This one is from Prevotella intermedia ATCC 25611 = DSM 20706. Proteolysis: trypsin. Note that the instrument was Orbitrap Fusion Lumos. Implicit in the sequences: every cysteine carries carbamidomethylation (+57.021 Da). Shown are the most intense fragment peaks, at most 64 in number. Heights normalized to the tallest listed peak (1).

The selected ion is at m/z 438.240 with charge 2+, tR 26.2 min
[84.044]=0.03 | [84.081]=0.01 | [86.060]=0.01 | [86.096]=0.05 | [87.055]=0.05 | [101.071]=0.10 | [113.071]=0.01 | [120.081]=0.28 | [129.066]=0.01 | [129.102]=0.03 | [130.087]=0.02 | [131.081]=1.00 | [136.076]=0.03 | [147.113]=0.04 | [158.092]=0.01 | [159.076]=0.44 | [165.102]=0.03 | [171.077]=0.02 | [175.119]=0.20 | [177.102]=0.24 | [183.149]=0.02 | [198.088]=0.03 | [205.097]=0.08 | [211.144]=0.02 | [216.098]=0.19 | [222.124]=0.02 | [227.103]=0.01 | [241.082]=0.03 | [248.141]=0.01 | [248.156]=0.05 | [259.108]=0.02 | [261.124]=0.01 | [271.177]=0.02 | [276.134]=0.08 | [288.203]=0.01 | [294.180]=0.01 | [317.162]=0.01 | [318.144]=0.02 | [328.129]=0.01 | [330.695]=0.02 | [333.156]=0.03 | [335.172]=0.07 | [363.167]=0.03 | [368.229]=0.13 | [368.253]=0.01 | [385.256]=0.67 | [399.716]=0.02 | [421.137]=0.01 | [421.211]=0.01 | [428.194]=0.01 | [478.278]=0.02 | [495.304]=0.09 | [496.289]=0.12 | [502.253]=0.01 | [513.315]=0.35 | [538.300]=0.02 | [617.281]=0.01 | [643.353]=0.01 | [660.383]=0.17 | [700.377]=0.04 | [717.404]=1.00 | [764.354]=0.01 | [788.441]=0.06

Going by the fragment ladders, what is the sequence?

The precursor at m/z 438.240 with charge 2+ has a neutral mass of 874.465 Da.

y series (read from the C-terminus; start 19.018, water plus a proton):
y1 175.119: +156.101 = R
y2 288.203: +113.084 = L/I
y3 385.256: +97.053 = P
y4 513.315: +128.059 = Q
y5 660.383: +147.068 = F
y6 717.404: +57.021 = G
y7 788.441: +71.037 = A
From the last y ion to the whole peptide (MH+): 87.03 = S

For the b series, read from the N-terminus and start from a proton (1.007):
b2 159.076: +158.069 = a mass that would fit A + S, or G + T
b3 216.098: +57.022 = G
b4 363.167: +147.069 = F

Match: SAGFQPLR, calculated mass 874.466 Da. Note that the steps do not separate L from I.

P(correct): 99%
Ion assignments:
- y6, 717.404
- a2, 131.081
- y3, 385.256
- b2, 159.076
- y4, 513.315
- Imm-F, 120.081
- GF-CO internal, 177.102
- y1, 175.119
- b3, 216.098
- y5, 660.383
- y3-NH3, 368.229
- y4-NH3, 496.289
- Imm-Q, 101.071
- y4-H2O, 495.304
- FQ internal, 276.134
- GF internal, 205.097
- a4, 335.172
- y7, 788.441
- Imm-L/I, 86.096
- y6-NH3, 700.377
- b4, 363.167
- b3-H2O, 198.088
- Imm-Q-NH3, 84.044
- GFQ internal, 333.156
- y2-NH3, 271.177
- y5^2, 330.695
- PL-CO internal, 183.149
- PL internal, 211.144
- y2, 288.203
- FQ-CO internal, 248.141
- y1-NH3, 158.092
- AG internal, 129.066
- y5-NH3, 643.353